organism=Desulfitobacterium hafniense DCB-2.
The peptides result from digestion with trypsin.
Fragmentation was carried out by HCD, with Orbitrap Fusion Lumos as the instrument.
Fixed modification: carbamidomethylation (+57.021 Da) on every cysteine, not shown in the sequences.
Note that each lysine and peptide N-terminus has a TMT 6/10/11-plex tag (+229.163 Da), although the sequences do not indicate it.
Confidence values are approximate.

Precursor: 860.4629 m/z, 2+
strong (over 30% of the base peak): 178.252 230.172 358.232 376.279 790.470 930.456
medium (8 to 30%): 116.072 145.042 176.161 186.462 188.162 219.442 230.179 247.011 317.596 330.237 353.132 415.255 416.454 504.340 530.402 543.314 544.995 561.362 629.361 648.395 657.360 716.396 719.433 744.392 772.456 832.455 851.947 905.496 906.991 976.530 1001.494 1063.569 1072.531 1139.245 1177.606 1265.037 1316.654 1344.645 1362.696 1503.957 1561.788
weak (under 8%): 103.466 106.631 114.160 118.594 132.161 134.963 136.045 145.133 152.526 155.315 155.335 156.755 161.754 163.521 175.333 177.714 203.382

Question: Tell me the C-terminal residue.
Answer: Lysine, written K.

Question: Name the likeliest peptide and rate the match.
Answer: QGQNSADAASGQK
Confidence in the match: 0.99

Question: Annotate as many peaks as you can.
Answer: 376.279 y1 +K; 504.340 y2 +Q; 561.362 y3 +G; 648.395 y4 +S; 719.433 y5 +A; 790.470 y6 +A; 905.496 y7 +D; 976.530 y8 +A; 1063.569 y9 +S; 1177.606 y10 +N; 1362.696 y12 +GQ; 358.232 b1 +Q; 415.255 b2 +G; 543.314 b3 +Q; 657.360 b4 +N; 744.392 b5 +S; 930.456 b7 +AD; 1001.494 b8 +A; 1072.531 b9 +A; 1344.645 b12 +SGQ; 772.456 y6-H2O; 330.237 a1; 629.361 a4; 716.396 a5; 1316.654 a12; 851.947 precursor-NH3²⁺; 230.172 tag ion

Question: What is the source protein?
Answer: Cysteine--tRNA ligase (cysS, B8G1U2), residues 334 to 346.